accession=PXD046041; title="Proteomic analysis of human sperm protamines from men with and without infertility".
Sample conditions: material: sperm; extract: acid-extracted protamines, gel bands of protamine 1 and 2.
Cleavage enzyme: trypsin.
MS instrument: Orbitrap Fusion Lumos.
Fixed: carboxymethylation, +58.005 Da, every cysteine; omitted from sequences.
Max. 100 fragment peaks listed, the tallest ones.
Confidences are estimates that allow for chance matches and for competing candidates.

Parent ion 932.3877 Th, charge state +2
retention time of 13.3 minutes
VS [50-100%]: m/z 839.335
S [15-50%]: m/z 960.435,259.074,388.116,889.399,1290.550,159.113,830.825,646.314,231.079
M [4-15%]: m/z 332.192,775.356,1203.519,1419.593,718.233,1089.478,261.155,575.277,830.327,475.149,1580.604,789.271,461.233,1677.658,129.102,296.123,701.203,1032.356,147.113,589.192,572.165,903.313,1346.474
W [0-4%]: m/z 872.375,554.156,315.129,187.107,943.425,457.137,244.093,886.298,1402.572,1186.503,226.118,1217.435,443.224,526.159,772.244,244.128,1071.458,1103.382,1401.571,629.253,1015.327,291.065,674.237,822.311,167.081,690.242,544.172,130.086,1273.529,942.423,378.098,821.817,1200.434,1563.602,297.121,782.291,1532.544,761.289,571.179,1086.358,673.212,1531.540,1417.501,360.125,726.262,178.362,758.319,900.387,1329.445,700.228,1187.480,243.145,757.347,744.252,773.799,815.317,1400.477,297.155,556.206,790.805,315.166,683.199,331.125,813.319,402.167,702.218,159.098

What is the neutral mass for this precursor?
M = (m/z − 1.00728) × 2 = 1862.761 Da.

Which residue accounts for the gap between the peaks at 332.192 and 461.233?
It works out to 129.041, which fits glutamate (E) (residue mass 129.043).

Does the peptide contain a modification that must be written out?
No modification to report.

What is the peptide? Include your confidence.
{"SVPCESNEANEANEANK": "almost certain, 99%"}

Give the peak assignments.
147.11 -> y1, 261.16 -> y2, 332.19 -> y3, 461.23 -> y4, 575.28 -> y5, 646.31 -> y6, 775.36 -> y7, 889.40 -> y8, 960.44 -> y9, 1089.48 -> y10, 1203.52 -> y11, 1290.55 -> y12, 1419.59 -> y13, 1580.60 -> y14, 790.81 -> y14 2+, 1677.66 -> y15, 839.34 -> y15 2+, 187.11 -> b2, 129.10 -> y1-H2O, 130.09 -> y1-NH3, 243.15 -> y2-H2O, 244.13 -> y2-NH3, 315.17 -> y3-NH3, 443.22 -> y4-H2O, 757.35 -> y7-H2O, 872.38 -> y8-NH3, 942.42 -> y9-H2O, 1071.46 -> y10-H2O, 1186.50 -> y11-NH3, 1273.53 -> y12-NH3, 1401.57 -> y13-H2O, 1402.57 -> y13-NH3, 782.29 -> y14-NH3 2+, 830.33 -> y15-H2O 2+, 830.83 -> y15-NH3 2+, 556.21 -> b5-H2O, 1200.43 -> b11-H2O, 159.11 -> a2, 231.08 -> internal PC-CO, 244.09 -> internal NE, 259.07 -> internal PC, 291.07 -> internal CE, 297.12 -> internal NEA-H2O, 315.13 -> internal NEA, 331.13 -> internal ESN, 378.10 -> internal CES, 388.12 -> internal PCE, 475.15 -> internal PCES, 589.19 -> internal PCESN, 718.23 -> internal PCESNE